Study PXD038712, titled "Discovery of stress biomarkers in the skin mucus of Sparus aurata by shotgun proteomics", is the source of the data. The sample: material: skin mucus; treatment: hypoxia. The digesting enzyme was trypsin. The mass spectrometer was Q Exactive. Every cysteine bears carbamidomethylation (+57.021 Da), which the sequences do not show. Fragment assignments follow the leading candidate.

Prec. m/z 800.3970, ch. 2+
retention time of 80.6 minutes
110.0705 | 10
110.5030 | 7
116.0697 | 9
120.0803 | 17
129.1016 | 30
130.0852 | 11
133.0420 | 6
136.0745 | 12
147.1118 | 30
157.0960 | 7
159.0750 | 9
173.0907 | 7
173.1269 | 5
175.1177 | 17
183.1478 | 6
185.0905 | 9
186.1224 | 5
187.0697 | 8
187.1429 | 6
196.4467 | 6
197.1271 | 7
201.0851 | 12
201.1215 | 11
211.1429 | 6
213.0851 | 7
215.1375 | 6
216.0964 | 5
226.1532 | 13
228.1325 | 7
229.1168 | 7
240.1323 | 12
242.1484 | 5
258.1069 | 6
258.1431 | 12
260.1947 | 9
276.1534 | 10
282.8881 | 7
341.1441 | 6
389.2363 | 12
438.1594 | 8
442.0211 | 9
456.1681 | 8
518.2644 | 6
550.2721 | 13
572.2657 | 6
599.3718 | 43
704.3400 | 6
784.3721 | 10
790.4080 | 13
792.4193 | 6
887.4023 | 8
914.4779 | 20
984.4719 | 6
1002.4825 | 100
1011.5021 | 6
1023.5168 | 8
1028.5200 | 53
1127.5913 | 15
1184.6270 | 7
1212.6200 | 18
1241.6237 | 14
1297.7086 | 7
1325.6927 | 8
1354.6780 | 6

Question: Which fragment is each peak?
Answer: {"y1": 175.1177, "y4": 518.2644, "y5": 704.3400, "y7": 914.4779, "y8": 1028.5200, "y9": 1127.5913, "y10": 1241.6237, "b2": 201.0851, "b3": 258.1069, "b6": 572.2657, "y6-17": 784.3721, "y8-17": 1011.5021, "b4-18": 341.1441, "b5-17": 456.1681, "a2": 173.0907}

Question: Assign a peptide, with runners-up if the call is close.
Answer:
1) AEGTNVNLPWNQTR - 99%

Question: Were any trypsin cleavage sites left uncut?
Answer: None.